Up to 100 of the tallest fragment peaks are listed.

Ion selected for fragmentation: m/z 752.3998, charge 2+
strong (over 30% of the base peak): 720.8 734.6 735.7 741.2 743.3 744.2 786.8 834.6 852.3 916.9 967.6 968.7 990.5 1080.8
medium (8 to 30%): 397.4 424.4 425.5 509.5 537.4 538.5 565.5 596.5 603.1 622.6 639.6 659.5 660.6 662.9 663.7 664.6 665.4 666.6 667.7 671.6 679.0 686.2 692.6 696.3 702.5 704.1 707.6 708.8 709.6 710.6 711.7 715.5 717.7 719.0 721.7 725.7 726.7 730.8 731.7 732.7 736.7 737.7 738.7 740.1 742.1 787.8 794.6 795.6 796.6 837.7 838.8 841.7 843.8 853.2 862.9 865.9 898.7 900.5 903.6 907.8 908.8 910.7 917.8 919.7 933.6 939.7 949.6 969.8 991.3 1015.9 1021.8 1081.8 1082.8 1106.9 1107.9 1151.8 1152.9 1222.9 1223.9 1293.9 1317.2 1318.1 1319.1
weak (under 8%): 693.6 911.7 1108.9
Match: LPAAAIGDMVM(+15.99)ATVK
How sure: high, 98%
Next best: none close
Molecular formula: C65H114N16O20S2
Calculated monoisotopic mass: 1502.7837 Da
Mass error: +0.9 ppm
Cleavages seen: 10 of 14
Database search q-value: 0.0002
Source protein: 60S ribosomal protein L23 (SELMODRAFT_165708, D8QW43)
Taxon: Selaginella moellendorffii
Fragment matches:
* 424.4 = b5
* 509.5 = a6
* 537.4 = b6
* 538.5 = b6 iso1
* 565.5 = y5
* 664.6 = y6
* 696.3 = y14++
* 709.6 = b8
* 743.3 = prec-H2O++
* 795.6 = y7
* 796.6 = y7 iso1
* 910.7 = y8
* 939.7 = b10
* 967.6 = y9
* 968.7 = y9 iso1
* 1080.8 = y10
* 1081.8 = y10 iso1
* 1151.8 = y11
* 1222.9 = y12
* 1293.9 = y13

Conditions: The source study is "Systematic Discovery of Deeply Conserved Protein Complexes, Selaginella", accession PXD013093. Organism(s): Selaginella moellendorffii. enzyme=trypsin. The mass spectrometer used for acquisition was Orbitrap Fusion Lumos. Fragments were measured at unit resolution, so match them within 0.5 m/z.